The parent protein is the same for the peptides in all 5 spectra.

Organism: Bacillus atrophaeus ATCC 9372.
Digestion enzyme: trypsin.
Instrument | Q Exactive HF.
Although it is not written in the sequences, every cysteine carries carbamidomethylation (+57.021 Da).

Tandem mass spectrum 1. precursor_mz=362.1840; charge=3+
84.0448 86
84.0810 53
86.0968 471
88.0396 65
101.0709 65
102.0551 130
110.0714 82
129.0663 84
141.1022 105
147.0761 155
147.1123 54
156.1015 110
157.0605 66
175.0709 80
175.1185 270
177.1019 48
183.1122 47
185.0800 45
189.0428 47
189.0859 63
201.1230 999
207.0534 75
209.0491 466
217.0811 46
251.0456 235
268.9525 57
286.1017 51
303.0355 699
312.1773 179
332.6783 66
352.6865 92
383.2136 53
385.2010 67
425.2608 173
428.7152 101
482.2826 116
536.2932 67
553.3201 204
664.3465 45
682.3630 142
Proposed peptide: DISSEQLHR
Reliability: 99%
Peak assignments:
| m/z | ion |
|---|---|
| 84.0448 | imm(E-18) |
| 86.0968 | imm(L/I) |
| 88.0396 | a1 |
| 101.0709 | imm(Q) |
| 102.0551 | imm(E) |
| 110.0714 | imm(H) |
| 147.0761 | SS-28 internal |
| 157.0605 | SS-18 internal |
| 175.0709 | SS internal |
| 175.1185 | y1 |
| 189.0859 | SE-28 internal |
| 201.1230 | a2 |
| 217.0811 | SE internal |
| 312.1773 | y2 |
| 332.6783 | y5-18^2 |
| 385.2010 | y6^2 |
| 425.2608 | y3 |
| 428.7152 | y7^2 |
| 536.2932 | y4-17 |
| 553.3201 | y4 |
| 664.3465 | y5-18 |
| 682.3630 | y5 |

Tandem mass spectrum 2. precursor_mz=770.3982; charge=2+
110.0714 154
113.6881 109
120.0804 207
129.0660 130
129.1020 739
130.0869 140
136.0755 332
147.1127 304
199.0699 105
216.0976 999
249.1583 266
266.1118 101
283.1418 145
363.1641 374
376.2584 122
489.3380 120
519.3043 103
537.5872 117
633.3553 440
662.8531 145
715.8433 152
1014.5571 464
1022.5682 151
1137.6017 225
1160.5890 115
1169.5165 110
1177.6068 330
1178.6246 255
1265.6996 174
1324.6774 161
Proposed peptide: TNFYSQFYLTKK
Reliability: 99%
Peak assignments:
| m/z | ion |
|---|---|
| 120.0804 | imm(F) |
| 129.1020 | y1-18 |
| 130.0869 | y1-17 |
| 136.0755 | imm(Y) |
| 147.1127 | y1 |
| 199.0699 | b2-17 |
| 216.0976 | b2 |
| 363.1641 | b3 |
| 376.2584 | y3 |
| 489.3380 | y4 |
| 662.8531 | y10^2 |
| 1014.5571 | y8 |
| 1160.5890 | y9-17 |
| 1177.6068 | y9 |
| 1324.6774 | y10 |

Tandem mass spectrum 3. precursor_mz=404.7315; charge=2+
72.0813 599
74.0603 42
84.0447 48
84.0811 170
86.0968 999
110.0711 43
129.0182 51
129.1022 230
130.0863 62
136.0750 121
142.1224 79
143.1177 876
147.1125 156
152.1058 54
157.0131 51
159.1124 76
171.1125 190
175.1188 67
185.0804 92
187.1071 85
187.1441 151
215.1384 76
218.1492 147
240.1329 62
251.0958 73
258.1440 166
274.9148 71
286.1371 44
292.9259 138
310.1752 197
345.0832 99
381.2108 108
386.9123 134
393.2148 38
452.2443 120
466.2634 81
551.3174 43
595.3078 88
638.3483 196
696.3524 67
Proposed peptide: AVSVAYAK
Reliability: 99%
Peak assignments:
| m/z | ion |
|---|---|
| 72.0813 | imm(V) |
| 84.0811 | imm(K-17) |
| 129.1022 | y1-18 |
| 130.0863 | y1-17 |
| 136.0750 | imm(Y) |
| 143.1177 | a2 |
| 147.1125 | y1 |
| 159.1124 | VS-28 internal |
| 171.1125 | b2 |
| 187.1071 | VS internal |
| 218.1492 | y2 |
| 240.1329 | b3-18 |
| 258.1440 | b3 |
| 381.2108 | y3 |
| 452.2443 | y4 |
| 551.3174 | y5 |
| 638.3483 | y6 |

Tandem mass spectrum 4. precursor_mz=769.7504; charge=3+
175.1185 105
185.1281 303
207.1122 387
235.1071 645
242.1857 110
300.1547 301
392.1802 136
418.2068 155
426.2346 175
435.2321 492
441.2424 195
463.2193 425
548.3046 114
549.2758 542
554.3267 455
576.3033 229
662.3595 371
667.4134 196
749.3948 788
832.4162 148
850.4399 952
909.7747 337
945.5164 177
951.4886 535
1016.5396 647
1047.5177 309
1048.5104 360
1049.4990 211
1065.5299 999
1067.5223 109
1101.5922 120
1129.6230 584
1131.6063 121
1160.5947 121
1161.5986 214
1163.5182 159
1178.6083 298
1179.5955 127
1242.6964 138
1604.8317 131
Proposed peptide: AIDYLKPGSAIINTTSINPYR
Reliability: 99%
Peak assignments:
| m/z | ion |
|---|---|
| 175.1185 | y1 |
| 185.1281 | b2 |
| 242.1857 | LK internal |
| 300.1547 | b3 |
| 392.1802 | IDY internal |
| 418.2068 | y3-17 |
| 426.2346 | PGSAI internal |
| 435.2321 | y3 |
| 463.2193 | b4 |
| 548.3046 | a5 |
| 549.2758 | y4 |
| 576.3033 | b5 |
| 662.3595 | y5 |
| 749.3948 | y6 |
| 850.4399 | y7 |
| 951.4886 | y8 |
| 1016.5396 | b10 |
| 1047.5177 | y9-18 |
| 1048.5104 | y9-17 |
| 1065.5299 | y9 |
| 1129.6230 | b11 |
| 1160.5947 | y10-18 |
| 1161.5986 | y10-17 |
| 1178.6083 | y10 |
| 1242.6964 | b12 |

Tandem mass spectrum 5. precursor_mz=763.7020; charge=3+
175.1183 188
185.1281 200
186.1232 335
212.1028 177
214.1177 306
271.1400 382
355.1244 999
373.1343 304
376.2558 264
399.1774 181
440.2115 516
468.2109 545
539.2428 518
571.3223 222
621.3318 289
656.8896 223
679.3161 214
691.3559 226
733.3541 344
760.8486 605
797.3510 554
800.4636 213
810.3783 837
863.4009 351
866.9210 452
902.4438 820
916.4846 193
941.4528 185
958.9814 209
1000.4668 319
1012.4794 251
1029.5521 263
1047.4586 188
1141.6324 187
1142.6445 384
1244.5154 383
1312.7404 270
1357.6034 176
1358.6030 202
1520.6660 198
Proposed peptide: EGADIAIVYLDEHGDAEDTKK
Reliability: 99%
Peak assignments:
| m/z | ion |
|---|---|
| 185.1281 | IA internal |
| 355.1244 | b4-18 |
| 373.1343 | b4 |
| 376.2558 | y3 |
| 468.2109 | b5-18 |
| 539.2428 | b6-18 |
| 679.3161 | y12^2 |
| 691.3559 | y6 |
| 733.3541 | b14-18^2 |
| 760.8486 | y13^2 |
| 810.3783 | y14^2 |
| 863.4009 | y8 |
| 866.9210 | y15^2 |
| 902.4438 | y16^2 |
| 958.9814 | y17^2 |
| 1000.4668 | y9 |
| 1244.5154 | y11 |
| 1357.6034 | y12 |
| 1358.6030 | y12+i |
| 1520.6660 | y13 |

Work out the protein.
Short chain dehydrogenase (BATR1942_20815, A0ABN3ZJG4).

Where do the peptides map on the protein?
AVSVAYAK (57-64), EGADIAIVYLDEHGDAEDTKK (65-85), DISSEQLHR (139-147), TNFYSQFYLTKK (151-162), AIDYLKPGSAIINTTSINPYR (163-183).

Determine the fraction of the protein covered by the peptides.
71 of its 286 residues (25%).